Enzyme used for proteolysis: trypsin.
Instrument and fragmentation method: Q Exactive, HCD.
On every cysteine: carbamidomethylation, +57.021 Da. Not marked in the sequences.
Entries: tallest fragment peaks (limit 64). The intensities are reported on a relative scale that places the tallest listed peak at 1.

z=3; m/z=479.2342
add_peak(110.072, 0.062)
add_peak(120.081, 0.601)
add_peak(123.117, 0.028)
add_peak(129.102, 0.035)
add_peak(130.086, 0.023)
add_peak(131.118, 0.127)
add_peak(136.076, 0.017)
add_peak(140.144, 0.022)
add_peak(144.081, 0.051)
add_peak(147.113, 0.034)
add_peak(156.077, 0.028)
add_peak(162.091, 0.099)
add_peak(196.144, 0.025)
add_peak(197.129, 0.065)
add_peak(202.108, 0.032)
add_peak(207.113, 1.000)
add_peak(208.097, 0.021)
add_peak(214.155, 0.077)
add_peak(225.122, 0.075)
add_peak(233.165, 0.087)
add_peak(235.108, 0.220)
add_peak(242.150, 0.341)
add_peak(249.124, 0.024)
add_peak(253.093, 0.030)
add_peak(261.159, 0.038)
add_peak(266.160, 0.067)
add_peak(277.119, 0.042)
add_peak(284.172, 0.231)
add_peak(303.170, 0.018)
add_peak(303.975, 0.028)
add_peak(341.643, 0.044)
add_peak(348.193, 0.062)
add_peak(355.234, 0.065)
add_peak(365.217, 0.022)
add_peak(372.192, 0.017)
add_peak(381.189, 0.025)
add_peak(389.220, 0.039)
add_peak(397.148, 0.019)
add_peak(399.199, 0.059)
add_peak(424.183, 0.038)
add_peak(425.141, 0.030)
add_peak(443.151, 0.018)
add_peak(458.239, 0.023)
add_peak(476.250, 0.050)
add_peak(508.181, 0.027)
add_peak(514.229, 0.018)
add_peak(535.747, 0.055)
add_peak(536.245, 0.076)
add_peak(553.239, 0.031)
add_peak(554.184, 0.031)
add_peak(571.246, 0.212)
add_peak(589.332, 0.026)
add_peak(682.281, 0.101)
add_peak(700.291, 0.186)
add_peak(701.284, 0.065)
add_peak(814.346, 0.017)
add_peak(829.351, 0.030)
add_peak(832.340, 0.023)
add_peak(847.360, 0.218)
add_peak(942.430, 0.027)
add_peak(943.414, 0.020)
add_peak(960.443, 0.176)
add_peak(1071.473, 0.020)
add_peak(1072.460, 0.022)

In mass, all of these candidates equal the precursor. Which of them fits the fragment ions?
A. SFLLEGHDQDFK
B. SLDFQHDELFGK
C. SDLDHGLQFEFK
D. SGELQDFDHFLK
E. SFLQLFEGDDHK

SFLQLFEGDDHK, candidate E. For the b and y ions, the match counts are 3 for A, 1 for B, 1 for C, 1 for D and 13 for E.

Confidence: high
Peak annotations:
m/z 147.113: y1 +K
m/z 284.172: y2 +H
m/z 399.199: y3 +D
m/z 514.229: y4 +D
m/z 571.246: y5 +G
m/z 700.291: y6 +E
m/z 847.360: y7 +F
m/z 424.183: y7^2
m/z 960.443: y8 +L
m/z 235.108: b2 +SF
m/z 348.193: b3 +L
m/z 476.250: b4 +Q
m/z 589.332: b5 +L
m/z 129.102: y1-H2O
m/z 130.086: y1-NH3
m/z 266.160: y2-H2O
m/z 381.189: y3-H2O
m/z 553.239: y5-H2O
m/z 277.119: y5-H2O^2
m/z 682.281: y6-H2O
m/z 341.643: y6-H2O^2
m/z 829.351: y7-H2O
m/z 942.430: y8-H2O
m/z 943.414: y8-NH3
m/z 1071.473: y9-NH3
m/z 535.747: y9-H2O^2
m/z 536.245: y9-NH3^2
m/z 458.239: b4-H2O
m/z 207.113: a2
m/z 214.155: internal LQ-CO
m/z 233.165: internal FL-CO
m/z 242.150: internal LQ
m/z 253.093: internal DH
m/z 261.159: internal FL
m/z 355.234: internal LQL
m/z 389.220: internal FLQ
m/z 425.141: internal GDDH
m/z 110.072: H immonium
m/z 120.081: F immonium